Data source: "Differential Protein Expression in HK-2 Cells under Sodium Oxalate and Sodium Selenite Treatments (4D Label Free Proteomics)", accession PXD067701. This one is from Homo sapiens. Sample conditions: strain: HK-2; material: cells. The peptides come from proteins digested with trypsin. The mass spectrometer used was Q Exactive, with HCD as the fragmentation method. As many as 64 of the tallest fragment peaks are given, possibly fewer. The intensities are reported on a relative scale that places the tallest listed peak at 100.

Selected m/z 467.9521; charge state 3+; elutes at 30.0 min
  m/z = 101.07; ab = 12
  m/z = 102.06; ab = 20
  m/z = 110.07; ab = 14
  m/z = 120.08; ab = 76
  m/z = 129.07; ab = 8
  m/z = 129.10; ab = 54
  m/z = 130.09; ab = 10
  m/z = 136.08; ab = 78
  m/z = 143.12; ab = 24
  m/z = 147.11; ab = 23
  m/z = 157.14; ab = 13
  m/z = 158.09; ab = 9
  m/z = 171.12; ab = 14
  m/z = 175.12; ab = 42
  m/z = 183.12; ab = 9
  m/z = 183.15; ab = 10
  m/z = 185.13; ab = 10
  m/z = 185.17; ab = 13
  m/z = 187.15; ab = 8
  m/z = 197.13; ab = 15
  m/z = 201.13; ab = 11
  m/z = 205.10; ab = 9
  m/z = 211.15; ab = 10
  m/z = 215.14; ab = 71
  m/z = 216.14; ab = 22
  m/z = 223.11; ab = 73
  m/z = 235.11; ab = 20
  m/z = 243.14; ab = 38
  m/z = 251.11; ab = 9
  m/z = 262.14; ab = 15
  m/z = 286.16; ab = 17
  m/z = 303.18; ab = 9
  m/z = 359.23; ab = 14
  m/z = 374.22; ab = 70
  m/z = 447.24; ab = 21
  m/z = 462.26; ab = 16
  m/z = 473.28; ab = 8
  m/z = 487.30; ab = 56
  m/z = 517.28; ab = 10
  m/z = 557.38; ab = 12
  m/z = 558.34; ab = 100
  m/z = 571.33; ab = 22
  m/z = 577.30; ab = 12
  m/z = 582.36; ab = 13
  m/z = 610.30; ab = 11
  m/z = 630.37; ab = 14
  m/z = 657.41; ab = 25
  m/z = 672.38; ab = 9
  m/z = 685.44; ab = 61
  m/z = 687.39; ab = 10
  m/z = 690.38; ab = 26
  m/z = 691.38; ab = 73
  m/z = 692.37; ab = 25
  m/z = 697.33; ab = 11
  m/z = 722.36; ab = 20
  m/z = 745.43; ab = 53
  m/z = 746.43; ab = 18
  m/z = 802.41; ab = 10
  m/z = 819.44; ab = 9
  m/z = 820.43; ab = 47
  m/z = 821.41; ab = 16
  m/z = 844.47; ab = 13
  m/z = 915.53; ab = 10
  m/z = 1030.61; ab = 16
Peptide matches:
* VGSKPLYVALAQR	99%
Calculated mass: 1400.8140 Da
Precursor mass error: +14.6 ppm
Share of listed intensity explained: 34%
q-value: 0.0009
From protein: Polyadenylate-binding protein 4 (PABPC4, Q13310)
Residues: 358-370
Protein's organism: Homo sapiens
Order taken from the database: V1-K4, P5-L6
Ions assigned: 101.07 is immonium Q | 129.10 is a2 | 136.08 is immonium Y | 158.09 is y1-NH3 | 175.12 is y1 | 303.18 is y2 | 374.22 is y3 | 487.30 is y4 | 558.34 is y5 | 582.36 is b6 | 657.41 is y6 | 745.43 is b7 | 915.53 is b9 | 1030.61 is y9